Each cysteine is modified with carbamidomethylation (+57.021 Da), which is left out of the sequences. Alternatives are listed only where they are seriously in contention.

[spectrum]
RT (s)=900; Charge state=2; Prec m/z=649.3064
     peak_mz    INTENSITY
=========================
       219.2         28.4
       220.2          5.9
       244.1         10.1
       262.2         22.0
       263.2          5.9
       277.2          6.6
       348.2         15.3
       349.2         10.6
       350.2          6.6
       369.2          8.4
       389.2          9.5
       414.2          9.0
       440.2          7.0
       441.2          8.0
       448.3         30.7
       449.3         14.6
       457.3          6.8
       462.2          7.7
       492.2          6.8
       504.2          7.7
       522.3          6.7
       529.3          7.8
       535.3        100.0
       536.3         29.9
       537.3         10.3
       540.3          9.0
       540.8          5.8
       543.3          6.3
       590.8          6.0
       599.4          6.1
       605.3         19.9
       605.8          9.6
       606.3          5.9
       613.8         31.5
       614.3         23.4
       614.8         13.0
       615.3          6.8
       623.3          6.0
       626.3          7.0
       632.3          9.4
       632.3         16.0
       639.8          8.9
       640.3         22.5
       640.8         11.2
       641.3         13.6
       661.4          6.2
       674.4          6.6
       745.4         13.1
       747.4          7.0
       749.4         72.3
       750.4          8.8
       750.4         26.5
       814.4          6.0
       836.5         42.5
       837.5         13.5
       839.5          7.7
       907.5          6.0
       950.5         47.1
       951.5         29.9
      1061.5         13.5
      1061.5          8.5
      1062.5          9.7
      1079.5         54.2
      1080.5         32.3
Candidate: AFENSTISWDK - 0.99
Chemical formula: C58H84N14O20 | Precursor error: -0.3 ppm | Share of listed intensity explained: 63% | Bond coverage: 8 of 10 | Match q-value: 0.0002 | From protein: ATP-dependent bile acid permease (YBT1, P32386) | Protein positions: 695-705 | Precursor neutral mass: 1296.598 Da | Peptide ends: one end was not made by the enzyme | Residues whose order the peaks leave open: T6-I7, D10-K11
Fragment annotation: 262.2 [y2] | 448.3 [y3] | 535.3 [y4] | 749.4 [y6] | 836.5 [y7] | 950.5 [y8] | 1079.5 [y9] | 540.3 [y9²⁺] | 613.8 [y10²⁺] | 219.2 [b2] | 348.2 [b3] | 462.2 [b4] | 244.1 [y2-H2O] | 1061.5 [y9-H2O] | 632.3 [b6-H2O] | 745.4 [b7-H2O] | 640.3 [parent-H2O²⁺] | 536.3 [y4 iso1] | 750.4 [y6 iso1] | 837.5 [y7 iso1] | 951.5 [y8 iso1] | 1080.5 [y9 iso1]

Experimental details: Sample origin: Saccharomyces cerevisiae. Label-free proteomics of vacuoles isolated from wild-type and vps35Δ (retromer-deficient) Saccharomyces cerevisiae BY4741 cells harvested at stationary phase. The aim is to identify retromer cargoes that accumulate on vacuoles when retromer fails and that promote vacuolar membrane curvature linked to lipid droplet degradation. Conditions of this sample: strain: BY4741; material: isolated vacuoles; genotype: wild type; time: stationary phase. Proteins were subjected to digestion with trypsin. Low-resolution MS/MS; allow 0.5 m/z on fragment masses.